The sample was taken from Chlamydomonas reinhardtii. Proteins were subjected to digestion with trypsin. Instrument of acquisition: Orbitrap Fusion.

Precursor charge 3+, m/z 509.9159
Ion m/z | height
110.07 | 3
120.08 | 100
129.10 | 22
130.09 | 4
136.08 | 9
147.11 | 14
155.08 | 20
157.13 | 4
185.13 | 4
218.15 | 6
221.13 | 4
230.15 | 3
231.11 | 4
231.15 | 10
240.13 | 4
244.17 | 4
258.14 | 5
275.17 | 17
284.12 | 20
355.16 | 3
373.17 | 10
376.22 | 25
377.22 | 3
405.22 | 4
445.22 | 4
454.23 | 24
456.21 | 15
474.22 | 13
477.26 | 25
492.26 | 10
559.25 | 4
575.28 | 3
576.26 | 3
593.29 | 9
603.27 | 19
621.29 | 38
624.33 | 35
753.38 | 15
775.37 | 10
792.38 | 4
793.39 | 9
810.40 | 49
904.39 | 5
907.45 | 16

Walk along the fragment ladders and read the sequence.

A neutral mass of 1526.726 Da follows from the precursor at m/z 509.9159 with charge 3+.

We read the y series from the C-terminus, starting from water plus a proton (19.018):
y1 147.11: +128.09 = K
y2 218.15: +71.04 = A
y3 275.17: +57.02 = G
y4 376.22: +101.05 = T
y5 477.26: +101.04 = T
y6 624.33: +147.07 = F
y7 753.38: +129.05 = E
y8 810.40: +57.02 = G
y9 907.45: +97.05 = P
The gap from the last y ion to the whole peptide (MH+) is 620.28, which corresponds to residues left unassigned

b ladder (N-terminus first), start = proton (1.007):
b2 258.14: +257.13 = possibly A + W, or E + K, or R + T (order not shown)
b3 373.17: +115.03 = D
b4 474.22: +101.05 = T
b5 621.29: +147.07 = F
b7 775.37: +154.08 = possibly G + P (order not shown)

Putting the steps together: (257.13 Da)DTFPGEFTTGAK. This is not a full sequence.

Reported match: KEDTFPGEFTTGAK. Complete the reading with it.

257.13 Da is KE, whose residues add up to 257.138.
Peptide mass: 1526.725 Da (calculated).

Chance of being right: 0.99
Fragment matches: 147.11 y1+, 218.15 y2+, 275.17 y3+, 376.22 y4+, 477.26 y5+, 624.33 y6+, 753.38 y7+, 810.40 y8+, 907.45 y9+, 454.23 y9++, 258.14 b2+, 373.17 b3+, 474.22 b4+, 621.29 b5+, 775.37 b7+, 129.10 y1-H2O+, 130.09 y1-NH3+, 792.38 y8-H2O+, 445.22 y9-H2O++, 240.13 b2-H2O+, 355.16 b3-H2O+, 456.21 b4-H2O+, 603.27 b5-H2O+, 230.15 a2+, 593.29 a5+, 155.08 int. PG, 284.12 int. PGE, 120.08 Imm-F